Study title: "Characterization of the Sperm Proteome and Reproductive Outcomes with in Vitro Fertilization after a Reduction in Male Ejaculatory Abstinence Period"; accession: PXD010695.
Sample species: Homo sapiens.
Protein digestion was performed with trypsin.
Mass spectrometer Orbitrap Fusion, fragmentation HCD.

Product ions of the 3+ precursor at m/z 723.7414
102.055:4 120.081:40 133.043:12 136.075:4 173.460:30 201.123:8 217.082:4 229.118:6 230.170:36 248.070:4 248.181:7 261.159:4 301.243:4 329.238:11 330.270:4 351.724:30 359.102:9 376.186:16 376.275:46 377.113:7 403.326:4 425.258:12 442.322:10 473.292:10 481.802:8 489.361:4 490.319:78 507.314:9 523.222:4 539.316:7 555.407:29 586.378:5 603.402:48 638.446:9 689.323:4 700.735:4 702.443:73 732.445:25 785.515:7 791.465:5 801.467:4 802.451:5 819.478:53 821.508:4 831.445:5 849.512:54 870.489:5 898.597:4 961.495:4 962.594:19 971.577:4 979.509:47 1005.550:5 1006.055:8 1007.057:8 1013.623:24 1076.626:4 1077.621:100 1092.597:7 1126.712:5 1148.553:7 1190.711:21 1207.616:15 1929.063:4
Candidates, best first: {"(+229.16)-VLLM(+15.99)FLDIC(+57.02)SELNK(+229.16)": "99%"}
Formula: C92[13C]8H167N19[15N]2O27S2
Matched intensity: 82%
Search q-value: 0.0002
Measured neutral mass: 2168.202 Da
Interpreted peaks: imm E (102.055); imm F (120.081); imm C(cam) (133.043); LD-CO internal (201.123); SE internal (217.082); LD internal (229.118); intact tag (230.170); C(+57.02)S internal (248.070); FL internal (261.159); a1 (301.243); b1 (329.238); C(+57.02)SE-H2O internal (359.102); FLD internal (376.186); y1 (376.275); C(+57.02)SE internal (377.113); b2 (442.322); y2-NH3 (473.292); y2 (490.319); M(+15.99)FLD internal (523.222); b3 (555.407); y3-NH3 (586.378); y3 (603.402); b4-CH4SO (638.446); b4 (702.443); y4 (732.445); b5-CH4SO (785.515); y5-H2O (801.467); y5-NH3 (802.451); y5 (819.478); b5 (849.512); b6-CH4SO (898.597); y6-H2O (961.495); b6 (962.594); y6 (979.509); b7-CH4SO (1013.623); b7 (1077.621); y7 (1092.597); b8-CH4SO (1126.712); b8 (1190.711); y8 (1207.616)